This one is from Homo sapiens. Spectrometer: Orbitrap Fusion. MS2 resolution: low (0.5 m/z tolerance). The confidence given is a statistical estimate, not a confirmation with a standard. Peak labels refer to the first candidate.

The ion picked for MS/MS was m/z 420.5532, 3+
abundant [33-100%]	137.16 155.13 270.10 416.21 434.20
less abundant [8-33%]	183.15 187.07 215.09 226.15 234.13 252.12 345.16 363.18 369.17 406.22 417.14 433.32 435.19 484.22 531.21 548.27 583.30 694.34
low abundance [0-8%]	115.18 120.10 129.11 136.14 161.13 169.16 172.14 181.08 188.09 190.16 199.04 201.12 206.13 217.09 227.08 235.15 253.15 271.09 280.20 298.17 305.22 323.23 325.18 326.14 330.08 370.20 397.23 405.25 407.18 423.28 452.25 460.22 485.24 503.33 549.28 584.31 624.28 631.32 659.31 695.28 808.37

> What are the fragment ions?
137.16 -> y1-H2O, 155.13 -> y1, 217.09 -> a2, 252.12 -> y2-H2O, 270.10 -> y2, 363.18 -> b3-H2O, 369.17 -> y3, 370.20 -> y3 isotope, 434.20 -> b4-H2O, 452.25 -> b4, 484.22 -> y4, 485.24 -> y4 isotope, 531.21 -> b5-H2O, 583.30 -> y5, 584.31 -> y5 isotope, 659.31 -> b6-H2O, 694.34 -> y6-NH3, 695.28 -> y6-NH3 isotope, 808.37 -> y7

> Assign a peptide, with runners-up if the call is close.
EDK[Label:13C(6)15N(2)]APQVDVDK[Label:13C(6)15N(2)] [very high, 99%]

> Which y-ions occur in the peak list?
y1, y2, y3, y4, y5 and y7.

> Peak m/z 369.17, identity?
The peak at m/z 369.17 comes from y3, that is, the last 3 residues (VDK), charge 1+.